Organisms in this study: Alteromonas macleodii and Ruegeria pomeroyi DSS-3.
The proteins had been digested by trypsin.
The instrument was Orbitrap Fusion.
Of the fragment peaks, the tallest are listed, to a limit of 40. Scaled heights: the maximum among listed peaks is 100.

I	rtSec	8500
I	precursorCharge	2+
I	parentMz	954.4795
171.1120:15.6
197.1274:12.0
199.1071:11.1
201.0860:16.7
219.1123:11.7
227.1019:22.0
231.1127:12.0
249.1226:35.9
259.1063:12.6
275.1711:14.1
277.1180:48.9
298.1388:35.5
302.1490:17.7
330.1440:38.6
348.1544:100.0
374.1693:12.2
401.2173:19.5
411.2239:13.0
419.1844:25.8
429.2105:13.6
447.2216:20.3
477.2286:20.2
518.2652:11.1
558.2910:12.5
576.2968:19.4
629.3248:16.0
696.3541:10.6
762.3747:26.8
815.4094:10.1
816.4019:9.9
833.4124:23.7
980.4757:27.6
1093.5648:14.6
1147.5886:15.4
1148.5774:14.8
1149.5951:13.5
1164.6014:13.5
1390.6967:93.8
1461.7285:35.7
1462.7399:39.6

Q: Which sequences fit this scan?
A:
#1 EFAVAPEALFAWVSDGAK (confidence 0.99)

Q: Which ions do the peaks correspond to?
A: 348.1544 [b3], 1390.6967 [y13], 277.1180 [b2], 1462.7399 [y14 isotope], 330.1440 [b3-H2O], 249.1226 [a2], 1461.7285 [y14], 298.1388 [int. APE], 980.4757 [y9], 762.3747 [y7], 833.4124 [y8], 227.1019 [int. PE], 447.2216 [b4], 477.2286 [y5], 576.2968 [y6], 201.0860 [int. EA], 629.3248 [int. PEALFA], 171.1120 [int. AV], 1093.5648 [y10], 275.1711 [y3], 429.2105 [b4-H2O], 1164.6014 [y11], 411.2239 [int. PEAL], 259.1063 [b2-H2O], 558.2910 [y6-H2O], 219.1123 [int. FA], 199.1071 [int. PE-CO], 518.2652 [b5]

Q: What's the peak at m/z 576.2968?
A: Identity of m/z 576.2968: y6 - the last 6 residues (VSDGAK), charge 1+.

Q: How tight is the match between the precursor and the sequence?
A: Referenced to the computed m/z of 954.4805, the error is -1.1 ppm.